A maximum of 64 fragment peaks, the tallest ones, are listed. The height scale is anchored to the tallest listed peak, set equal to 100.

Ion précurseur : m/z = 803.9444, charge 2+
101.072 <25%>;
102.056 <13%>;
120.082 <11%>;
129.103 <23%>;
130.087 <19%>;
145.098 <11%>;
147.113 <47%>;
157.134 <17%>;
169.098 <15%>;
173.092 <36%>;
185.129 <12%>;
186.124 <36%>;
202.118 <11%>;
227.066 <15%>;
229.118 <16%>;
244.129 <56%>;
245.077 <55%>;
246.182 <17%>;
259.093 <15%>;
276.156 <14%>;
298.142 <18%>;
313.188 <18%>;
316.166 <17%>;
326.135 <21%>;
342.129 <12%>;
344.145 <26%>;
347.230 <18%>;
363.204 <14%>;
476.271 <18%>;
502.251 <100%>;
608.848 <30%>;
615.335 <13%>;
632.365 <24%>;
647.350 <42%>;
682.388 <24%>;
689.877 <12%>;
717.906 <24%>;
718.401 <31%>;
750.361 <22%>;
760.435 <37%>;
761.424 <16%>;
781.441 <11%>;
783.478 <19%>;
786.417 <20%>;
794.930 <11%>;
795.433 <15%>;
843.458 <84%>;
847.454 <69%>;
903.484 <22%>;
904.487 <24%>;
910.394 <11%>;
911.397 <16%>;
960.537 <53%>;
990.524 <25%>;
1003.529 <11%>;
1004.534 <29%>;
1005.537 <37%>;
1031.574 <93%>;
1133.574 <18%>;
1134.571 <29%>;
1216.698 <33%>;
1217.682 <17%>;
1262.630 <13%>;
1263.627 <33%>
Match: ATRFRAGTVASVASGR
Estimated confidence: 99%
PTMs: none
Formula: C67H115N25O21
Theoretical neutral mass: 1605.8699 Da
Intensity explained: 36%
Backbone bonds with an ion: 8 of 15
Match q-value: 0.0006
Species: Triticum aestivum
Neutral mass: 1605.874 Da
Fragment assignments: 120.082 imm. F; 145.098 a2; 173.092 b2; 476.271 b4; 615.335 b5-NH3; 632.365 b5; 647.350 y7; 717.906 y14^2; 718.401 y14^2 M+1; 760.435 b7; 794.930 prec-H2O^2; 795.433 prec-NH3^2; 843.458 b8-H2O; 847.454 y9; 904.487 y10; 960.537 b9; 1031.574 b10; 1217.682 b12

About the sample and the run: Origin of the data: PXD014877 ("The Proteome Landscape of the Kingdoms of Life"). A survey of the proteomes of about 100 taxonomically diverse organisms from all kingdoms of life (bacteria, archaea, protists, fungi, plants, animals), measured with one standardized workflow using a microstructured chromatography column. Eukaryotic digests were split into 8 high-pH reversed-phase fractions, while prokaryotes were measured as single runs. The data are used to compare proteome composition across species and to train peptide property prediction. Recorded for this sample: organism: Gallus gallus; fraction: high-pH fraction 7. Enzyme: trypsin. MS2 spectra: HCD, acquired on Q Exactive.